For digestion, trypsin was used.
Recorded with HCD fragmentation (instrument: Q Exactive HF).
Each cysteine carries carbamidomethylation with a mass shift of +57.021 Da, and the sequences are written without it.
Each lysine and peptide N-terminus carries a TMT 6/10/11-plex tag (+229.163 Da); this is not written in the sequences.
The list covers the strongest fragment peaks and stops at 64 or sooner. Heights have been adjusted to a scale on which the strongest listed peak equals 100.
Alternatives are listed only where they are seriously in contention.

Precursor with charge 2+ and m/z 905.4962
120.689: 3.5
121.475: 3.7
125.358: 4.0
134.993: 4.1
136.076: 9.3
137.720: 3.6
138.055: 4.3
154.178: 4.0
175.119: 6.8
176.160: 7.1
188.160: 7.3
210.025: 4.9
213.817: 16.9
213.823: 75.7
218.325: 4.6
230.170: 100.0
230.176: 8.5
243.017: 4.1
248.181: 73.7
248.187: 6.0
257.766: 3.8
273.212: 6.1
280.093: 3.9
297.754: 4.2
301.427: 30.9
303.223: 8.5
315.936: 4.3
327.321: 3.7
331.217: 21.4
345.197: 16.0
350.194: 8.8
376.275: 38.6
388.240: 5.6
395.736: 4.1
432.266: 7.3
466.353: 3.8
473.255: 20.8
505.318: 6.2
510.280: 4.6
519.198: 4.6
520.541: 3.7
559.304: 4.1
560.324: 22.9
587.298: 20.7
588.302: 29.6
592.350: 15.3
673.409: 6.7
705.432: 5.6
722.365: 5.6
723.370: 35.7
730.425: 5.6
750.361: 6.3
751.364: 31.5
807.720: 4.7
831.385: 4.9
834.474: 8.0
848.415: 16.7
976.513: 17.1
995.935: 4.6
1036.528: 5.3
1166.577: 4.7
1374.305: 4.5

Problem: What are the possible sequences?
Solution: TTQLTSDELSEK
Confidence in the match: secure
Alternatives: none in contention

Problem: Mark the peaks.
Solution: y1 = 376.275; y2 = 505.318; y3 = 592.350; y4 = 705.432; y5 = 834.474; y7 = 1036.528; b1 = 331.217; b2 = 432.266; b3 = 560.324; b4 = 673.409; b7 = 976.513; a1 = 303.223; cleaved tag = 230.170